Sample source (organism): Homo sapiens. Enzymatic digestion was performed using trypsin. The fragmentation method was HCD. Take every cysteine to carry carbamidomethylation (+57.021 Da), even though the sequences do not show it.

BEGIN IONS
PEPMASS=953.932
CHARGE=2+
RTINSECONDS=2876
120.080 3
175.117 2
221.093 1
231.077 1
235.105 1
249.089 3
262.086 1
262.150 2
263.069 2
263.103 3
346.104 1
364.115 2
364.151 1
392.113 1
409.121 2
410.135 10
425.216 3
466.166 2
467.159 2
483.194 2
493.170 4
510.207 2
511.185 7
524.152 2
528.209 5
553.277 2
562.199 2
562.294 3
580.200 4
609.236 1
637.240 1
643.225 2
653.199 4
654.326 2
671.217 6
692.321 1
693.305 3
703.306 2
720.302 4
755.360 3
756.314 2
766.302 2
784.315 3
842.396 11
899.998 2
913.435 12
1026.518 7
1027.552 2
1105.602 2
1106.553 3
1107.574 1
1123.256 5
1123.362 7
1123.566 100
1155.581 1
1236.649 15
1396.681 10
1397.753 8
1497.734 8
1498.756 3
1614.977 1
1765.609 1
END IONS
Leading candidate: FDM[Oxidation]TCLPLASTTQYSR - high, 99%
PTMs: oxidation on M3
Molecular formula: C81H127N21O28S2
Theoretical neutral mass: 1905.8601 Da
Share of listed intensity explained: 78%
Source protein: Dysferlin (DYSF, O75923)
Location: 624-639
Species: Homo sapiens
Order not fixed by the main ion series: F1-D2
Explained peaks: imm. F 120.080, y1 175.117, internal-M[Oxidation]T-CO 221.093, internal-M[Oxidation]T-H2O 231.077, a2 235.105, internal-M[Oxidation]T 249.089, internal-TC 262.086, y2 262.150, internal-DM[Oxidation] 263.069, b2 263.103, internal-DM[Oxidation]T-H2O 346.104, internal-DM[Oxidation]T 364.115, internal-M[Oxidation]TC 409.121, b3 410.135, y3 425.216, b4-H2O 493.170, b4 511.185, y4 553.277, y10^2+ 562.294, b5-H2O 653.199, y5 654.326, b5 671.217, b6-CH4SO 720.302, y6 755.360, b6-H2O 766.302, b6 784.315, y7 842.396, y8 913.435, y9 1026.518, y10-NH3 1106.553, y10 1123.566, y11 1236.649, y12 1396.681, y13 1497.734